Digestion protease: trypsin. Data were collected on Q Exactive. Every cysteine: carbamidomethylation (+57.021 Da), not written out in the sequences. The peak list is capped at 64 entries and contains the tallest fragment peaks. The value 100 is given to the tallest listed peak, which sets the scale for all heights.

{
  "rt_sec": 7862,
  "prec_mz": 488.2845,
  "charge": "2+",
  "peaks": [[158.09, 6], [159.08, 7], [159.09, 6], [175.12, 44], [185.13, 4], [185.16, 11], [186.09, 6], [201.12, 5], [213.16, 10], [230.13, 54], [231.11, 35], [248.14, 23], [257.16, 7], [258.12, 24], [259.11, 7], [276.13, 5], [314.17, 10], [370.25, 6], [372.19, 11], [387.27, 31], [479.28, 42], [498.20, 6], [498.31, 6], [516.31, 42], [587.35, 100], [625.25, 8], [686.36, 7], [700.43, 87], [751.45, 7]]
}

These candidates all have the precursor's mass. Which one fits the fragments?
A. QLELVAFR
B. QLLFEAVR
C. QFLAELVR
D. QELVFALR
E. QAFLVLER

Answer: C
Count of matched b and y ions: 1 for A, 1 for B, 6 for C, 1 for D and 2 for E.

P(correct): 0.99
Annotation: 175.12 = y(1); 387.27 = y(3); 516.31 = y(4); 587.35 = y(5); 700.43 = y(6); 276.13 = b(2); 158.09 = y(1)-NH3; 257.16 = y(2)-NH3; 370.25 = y(3)-NH3; 498.31 = y(4)-H2O; 258.12 = b(2)-H2O; 259.11 = b(2)-NH3; 372.19 = b(3)-NH3; 248.14 = a(2); 479.28 = prec-H2O²⁺; 185.13 = internal LA; 185.16 = internal LV-CO; 213.16 = internal LV; 314.17 = internal LAE